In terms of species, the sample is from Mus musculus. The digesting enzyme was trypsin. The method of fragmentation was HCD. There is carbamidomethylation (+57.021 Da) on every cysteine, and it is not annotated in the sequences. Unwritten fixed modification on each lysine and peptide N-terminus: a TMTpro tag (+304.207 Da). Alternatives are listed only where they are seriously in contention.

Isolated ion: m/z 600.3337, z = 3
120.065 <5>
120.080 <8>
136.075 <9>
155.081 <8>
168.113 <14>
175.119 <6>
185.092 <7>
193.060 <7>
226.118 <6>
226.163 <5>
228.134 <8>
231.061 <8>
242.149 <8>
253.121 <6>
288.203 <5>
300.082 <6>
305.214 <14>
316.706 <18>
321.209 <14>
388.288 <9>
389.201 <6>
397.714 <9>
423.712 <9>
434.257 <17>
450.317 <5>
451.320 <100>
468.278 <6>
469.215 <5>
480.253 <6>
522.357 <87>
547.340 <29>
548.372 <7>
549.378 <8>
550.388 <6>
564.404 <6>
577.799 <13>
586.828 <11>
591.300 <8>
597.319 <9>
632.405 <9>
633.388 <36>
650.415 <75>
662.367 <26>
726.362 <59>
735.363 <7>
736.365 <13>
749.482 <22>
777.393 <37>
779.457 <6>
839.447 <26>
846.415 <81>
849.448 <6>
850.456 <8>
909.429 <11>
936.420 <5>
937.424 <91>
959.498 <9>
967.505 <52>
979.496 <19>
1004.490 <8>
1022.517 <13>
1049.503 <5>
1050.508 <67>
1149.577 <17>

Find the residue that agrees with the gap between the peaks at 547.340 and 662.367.
The gap equals 115.027 and corresponds to aspartate (D), which has a residue mass of 115.027.

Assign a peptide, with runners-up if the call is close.
EIDDCLVQAK
ID confidence: almost certain

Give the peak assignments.
226.163,y1^2
228.134,internal VQ
231.061,internal DD
305.214,tag ion
434.257,b1
451.320,y1
522.357,y2
547.340,b2
632.405,y3-H2O
633.388,y3-NH3
650.415,y3
662.367,b3
749.482,y4
777.393,b4
909.429,a5
937.424,b5
1022.517,a6
1050.508,b6
1149.577,b7

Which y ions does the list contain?
y1, y2, y3 and y4.

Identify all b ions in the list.
b1, b2, b3, b4, b5, b6 and b7.